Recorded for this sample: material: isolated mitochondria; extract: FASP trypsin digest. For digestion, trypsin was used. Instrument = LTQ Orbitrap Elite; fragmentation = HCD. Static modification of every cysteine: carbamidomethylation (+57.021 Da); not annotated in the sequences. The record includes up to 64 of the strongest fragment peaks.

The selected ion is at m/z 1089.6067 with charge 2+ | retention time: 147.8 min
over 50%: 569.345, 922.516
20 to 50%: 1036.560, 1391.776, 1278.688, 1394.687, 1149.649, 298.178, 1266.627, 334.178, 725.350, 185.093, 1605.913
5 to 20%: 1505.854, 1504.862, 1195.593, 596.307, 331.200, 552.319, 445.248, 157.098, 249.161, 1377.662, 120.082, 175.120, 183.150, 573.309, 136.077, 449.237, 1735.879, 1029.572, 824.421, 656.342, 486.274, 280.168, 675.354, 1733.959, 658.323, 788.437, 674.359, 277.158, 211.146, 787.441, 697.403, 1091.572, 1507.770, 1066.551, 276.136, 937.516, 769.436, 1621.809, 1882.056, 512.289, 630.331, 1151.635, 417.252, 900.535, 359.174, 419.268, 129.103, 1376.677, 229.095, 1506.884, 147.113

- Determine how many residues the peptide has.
  It contains 19 residues.

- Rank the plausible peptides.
  SPIFQTLLEINPQQPPSLR
Estimated probability: 0.99

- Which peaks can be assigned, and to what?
  120.082 is immonium F, 157.098 is a2, 175.120 is y1, 183.150 is internal-PI-CO, 185.093 is b2, 211.146 is internal-PI, 276.136 is internal-FQ, 280.168 is b3-H2O, 298.178 is b3, 417.252 is a4, 445.248 is b4, 486.274 is internal-PIFQ, 552.319 is y5-NH3, 569.345 is y5, 573.309 is b5, 656.342 is b6-H2O, 674.359 is b6, 697.403 is y6, 769.436 is b7-H2O, 787.441 is b7, 900.535 is b8, 922.516 is y8, 1029.572 is b9, 1036.560 is y9, 1149.649 is y10, 1278.688 is y11, 1391.776 is y12, 1504.862 is y13, 1505.854 is y13 isotope, 1605.913 is y14, 1733.959 is y15

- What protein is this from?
  PCI domain-containing protein (TIF33, Q59TB4), residues 99 to 117.

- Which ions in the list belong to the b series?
  b2, b3, b4, b5, b6, b7, b8 and b9.